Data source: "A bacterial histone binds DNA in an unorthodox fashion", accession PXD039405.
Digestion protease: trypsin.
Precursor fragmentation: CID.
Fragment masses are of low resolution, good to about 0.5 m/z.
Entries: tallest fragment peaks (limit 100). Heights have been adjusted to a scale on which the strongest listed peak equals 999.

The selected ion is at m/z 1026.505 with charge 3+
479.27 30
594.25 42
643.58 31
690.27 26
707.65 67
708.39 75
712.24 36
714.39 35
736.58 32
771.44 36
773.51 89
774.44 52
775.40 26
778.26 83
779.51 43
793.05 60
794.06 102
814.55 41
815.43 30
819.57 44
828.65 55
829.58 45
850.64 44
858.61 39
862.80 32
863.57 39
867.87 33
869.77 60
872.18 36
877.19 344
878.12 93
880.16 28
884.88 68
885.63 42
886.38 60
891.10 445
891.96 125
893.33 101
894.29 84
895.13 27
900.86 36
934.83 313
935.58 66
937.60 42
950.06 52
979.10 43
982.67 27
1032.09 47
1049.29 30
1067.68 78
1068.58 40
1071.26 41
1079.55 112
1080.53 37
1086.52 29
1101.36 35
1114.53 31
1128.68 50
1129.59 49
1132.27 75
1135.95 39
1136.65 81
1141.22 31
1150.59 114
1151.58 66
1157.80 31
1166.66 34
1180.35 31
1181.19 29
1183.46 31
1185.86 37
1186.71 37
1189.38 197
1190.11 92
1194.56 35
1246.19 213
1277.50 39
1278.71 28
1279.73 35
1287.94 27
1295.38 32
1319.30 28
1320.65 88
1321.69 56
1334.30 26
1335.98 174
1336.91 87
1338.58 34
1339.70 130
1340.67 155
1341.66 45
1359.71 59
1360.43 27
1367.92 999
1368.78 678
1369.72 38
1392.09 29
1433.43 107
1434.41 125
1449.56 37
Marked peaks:
479.27,y4
594.25,y5
778.26,y7
893.33,y8
1079.55,y10
1150.59,y11
1320.65,y13
794.06,y15++
1189.38,y22++
1367.92,y25++
1433.43,y26++
1114.53,b10
1277.50,b11
1080.53,y10 M+1
1151.58,y11 M+1
1321.69,y13 M+1
Top hit: VLMPM[Oxidation]INEAVYTLHEGIASVDAIDNAM[Oxidation]K
Confidence in the match: 80%
Competing matches: VLM[Oxidation]PMINEAVYTLHEGIASVDAIDNAM[Oxidation]K (confidence 15%)